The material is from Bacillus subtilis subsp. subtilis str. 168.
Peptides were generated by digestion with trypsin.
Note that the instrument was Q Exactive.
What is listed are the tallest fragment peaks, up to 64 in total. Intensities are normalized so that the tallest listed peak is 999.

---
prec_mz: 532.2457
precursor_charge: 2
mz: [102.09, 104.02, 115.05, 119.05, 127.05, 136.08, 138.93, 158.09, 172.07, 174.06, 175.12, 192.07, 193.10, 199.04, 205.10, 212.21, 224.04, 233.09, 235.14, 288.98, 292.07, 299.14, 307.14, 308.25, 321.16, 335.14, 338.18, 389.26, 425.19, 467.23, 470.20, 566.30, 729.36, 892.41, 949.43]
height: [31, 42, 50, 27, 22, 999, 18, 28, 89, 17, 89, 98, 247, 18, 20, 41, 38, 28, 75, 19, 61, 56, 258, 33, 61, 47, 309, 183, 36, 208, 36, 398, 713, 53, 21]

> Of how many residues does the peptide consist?
9 residues.

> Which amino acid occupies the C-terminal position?
Residue: arginine (R).

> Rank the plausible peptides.
GGGYYVEYR
ID confidence: high, 99%

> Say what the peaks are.
175.12: y1
338.18: y2
467.23: y3
566.30: y4
729.36: y5
892.41: y6
949.43: y7
115.05: b2
172.07: b3
335.14: b4
158.09: y1-17
321.16: y2-17
307.14: a4
136.08: imm(Y)

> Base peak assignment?
The ion imm(Y) gives the peak at m/z 136.08; it corresponds to the immonium ion of tyrosine.

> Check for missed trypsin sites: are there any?
No.

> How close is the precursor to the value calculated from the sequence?
Expected m/z 532.2458; deviation -0.2 ppm.